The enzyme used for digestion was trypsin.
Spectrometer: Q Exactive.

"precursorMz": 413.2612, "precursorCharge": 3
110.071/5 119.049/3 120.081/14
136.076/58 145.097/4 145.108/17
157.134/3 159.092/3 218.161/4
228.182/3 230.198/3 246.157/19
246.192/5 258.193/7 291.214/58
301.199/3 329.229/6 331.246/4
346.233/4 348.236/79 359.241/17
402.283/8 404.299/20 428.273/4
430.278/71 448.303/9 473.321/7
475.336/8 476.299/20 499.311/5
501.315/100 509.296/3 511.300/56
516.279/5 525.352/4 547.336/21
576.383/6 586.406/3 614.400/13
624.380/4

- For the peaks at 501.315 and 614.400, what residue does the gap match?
  The residue mass of leucine or isoleucine (L/I) is 113.084, which matches the gap of 113.085.

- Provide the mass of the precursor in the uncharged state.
  Mass (neutral) 1236.762 Da, computed as (m/z − 1.00728) × 3.

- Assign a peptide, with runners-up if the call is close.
  (itraq4)-TIAALIYGK(itraq4)
Estimated probability: 0.99

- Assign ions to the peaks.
  - 136.076: imm Y
- 145.108: whole tag
- 218.161: a1
- 246.157: b1
- 291.214: y1
- 331.246: a2
- 348.236: y2
- 359.241: b2
- 402.283: a3
- 430.278: b3
- 473.321: a4
- 501.315: b4
- 511.300: y3
- 586.406: a5
- 614.400: b5
- 624.380: y4

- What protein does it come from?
  DnaJ homolog subfamily C member 10 (Dnajc10, Q9DC23), residues 770 to 778.

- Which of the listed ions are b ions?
  b1, b2, b3, b4 and b5.

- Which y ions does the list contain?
  y1, y2, y3 and y4.

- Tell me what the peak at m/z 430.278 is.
  Peak at m/z 430.278, assigned b3: the first 3 residues (TIA), charge 1+.